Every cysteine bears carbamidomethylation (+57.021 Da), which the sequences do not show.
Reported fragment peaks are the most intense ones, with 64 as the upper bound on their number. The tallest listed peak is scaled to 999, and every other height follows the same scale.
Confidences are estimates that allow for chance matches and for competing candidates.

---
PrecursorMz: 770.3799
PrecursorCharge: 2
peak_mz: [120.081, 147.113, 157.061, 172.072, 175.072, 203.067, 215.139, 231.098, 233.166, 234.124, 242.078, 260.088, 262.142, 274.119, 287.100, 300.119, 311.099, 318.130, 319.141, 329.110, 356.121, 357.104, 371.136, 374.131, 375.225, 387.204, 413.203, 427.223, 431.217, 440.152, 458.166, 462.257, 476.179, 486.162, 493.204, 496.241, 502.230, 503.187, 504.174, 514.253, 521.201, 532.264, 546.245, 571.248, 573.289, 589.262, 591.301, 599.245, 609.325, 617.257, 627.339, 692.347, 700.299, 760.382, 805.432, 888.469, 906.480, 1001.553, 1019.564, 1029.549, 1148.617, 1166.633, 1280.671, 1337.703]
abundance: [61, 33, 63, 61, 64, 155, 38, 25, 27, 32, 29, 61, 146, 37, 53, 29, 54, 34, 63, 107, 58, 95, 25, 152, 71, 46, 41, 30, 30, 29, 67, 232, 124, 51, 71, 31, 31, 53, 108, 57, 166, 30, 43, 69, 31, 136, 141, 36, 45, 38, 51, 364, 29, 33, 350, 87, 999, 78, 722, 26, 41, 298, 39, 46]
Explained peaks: 147.113 = y1 +K, 262.142 = y2 +D, 375.225 = y3 +I, 462.257 = y4 +S, 591.301 = y5 +E, 692.347 = y6 +T, 805.432 = y7 +L, 906.480 = y8 +T, 1019.564 = y9 +L, 1166.633 = y10 +F, 1280.671 = y11 +N, 1337.703 = y12 +G, 203.067 = b2 +SD, 260.088 = b3 +G, 374.131 = b4 +N, 521.201 = b5 +F, 573.289 = y5-H2O, 888.469 = y8-H2O, 1001.553 = y9-H2O, 1148.617 = y10-H2O, 242.078 = b3-H2O, 356.121 = b4-H2O, 357.104 = b4-NH3, 503.187 = b5-H2O, 504.174 = b5-NH3, 617.257 = b6-NH3, 175.072 = a2, 493.204 = a5, 172.072 = int(GN), 215.139 = int(LT), 231.098 = int(TE), 287.100 = int(DGN), 300.119 = int(TES-H2O), 318.130 = int(TES), 319.141 = int(GNF), 431.217 = int(LTES), 120.081 = F immonium
Proposed peptide: SDGNFLTLTESIDK
Match confidence: 99%
PTMs: none | Chemical formula: C66H106N16O26 | Calculated monoisotopic mass: 1538.7464 Da | Mass error: -0.8 ppm | Intensity explained: 79% | Backbone bonds with an ion: 12 of 13 | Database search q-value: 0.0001 | Order taken from the database: S1-D2

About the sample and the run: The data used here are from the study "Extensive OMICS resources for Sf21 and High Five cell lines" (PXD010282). The study covers Spodoptera frugiperda and Trichoplusia ni. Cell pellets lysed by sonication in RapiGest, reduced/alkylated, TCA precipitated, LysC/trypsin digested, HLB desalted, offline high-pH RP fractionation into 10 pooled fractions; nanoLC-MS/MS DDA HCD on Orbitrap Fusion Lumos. Sample details: strain: High Five; material: cells; extract: tryptic peptides, high pH reversed-phase prefractionated; method: MaxQuant Andromeda peak list, HCD FTMS. Peptides were produced with trypsin as the protease. Charge deconvolution was applied to those fragments whose charge was readable.